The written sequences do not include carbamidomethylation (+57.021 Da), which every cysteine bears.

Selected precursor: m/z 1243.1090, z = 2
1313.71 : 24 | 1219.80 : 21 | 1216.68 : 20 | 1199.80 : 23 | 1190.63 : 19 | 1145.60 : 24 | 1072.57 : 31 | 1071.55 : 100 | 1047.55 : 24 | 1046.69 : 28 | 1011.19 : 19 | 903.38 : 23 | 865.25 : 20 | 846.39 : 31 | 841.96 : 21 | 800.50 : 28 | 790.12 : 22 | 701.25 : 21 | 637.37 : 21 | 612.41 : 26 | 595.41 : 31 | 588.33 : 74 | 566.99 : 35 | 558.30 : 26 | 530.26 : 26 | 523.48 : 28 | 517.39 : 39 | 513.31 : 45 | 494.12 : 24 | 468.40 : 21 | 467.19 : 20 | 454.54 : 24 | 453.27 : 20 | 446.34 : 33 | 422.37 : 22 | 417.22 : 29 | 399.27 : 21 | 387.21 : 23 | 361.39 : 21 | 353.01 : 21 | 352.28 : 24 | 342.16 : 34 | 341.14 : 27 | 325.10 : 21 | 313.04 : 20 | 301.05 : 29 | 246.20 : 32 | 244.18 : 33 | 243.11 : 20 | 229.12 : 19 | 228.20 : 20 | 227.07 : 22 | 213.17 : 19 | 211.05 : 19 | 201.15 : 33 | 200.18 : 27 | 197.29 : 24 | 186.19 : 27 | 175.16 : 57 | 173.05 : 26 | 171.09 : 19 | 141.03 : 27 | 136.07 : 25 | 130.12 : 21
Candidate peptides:
1) VGLENVQLGFDNQPAWEAAAEAR - 99%
Modified residues: none
Formula: C109H165N31O36
Calculated monoisotopic mass: 2484.2034 Da
Precursor error: +0.0 ppm
Explained intensity: 31%
Backbone bonds with an ion: 11 of 22
Protein match: Exodeoxyribonuclease III protein XthA (xthA, I7F6R7)
Observed mass: 2484.203 Da
Order taken from the database: V1-E4, Q7-D11, N12-Q13, P14-A15, W16-E17, A20-E21
Annotated peaks: 175.16 y1+, 246.20 y2+, 399.27 b4+, 446.34 y4+, 513.31 b5+, 517.39 y5+, 588.33 y6+, 595.41 b6-NH3+, 612.41 b6+, 903.38 y8+, 1071.55 y10+, 1072.57 y10+ isotope, 1313.71 y12+

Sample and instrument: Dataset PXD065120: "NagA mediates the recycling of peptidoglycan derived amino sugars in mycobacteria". Source species: Mycolicibacterium smegmatis. Recorded for this sample: material: whole cells; medium: Middlebrook 7H9; time: mid-exponential phase (OD600 0.8); genotype: wild type. The digesting enzyme was trypsin. Run on Orbitrap Fusion. Expect fragment mass errors of up to 0.5 m/z.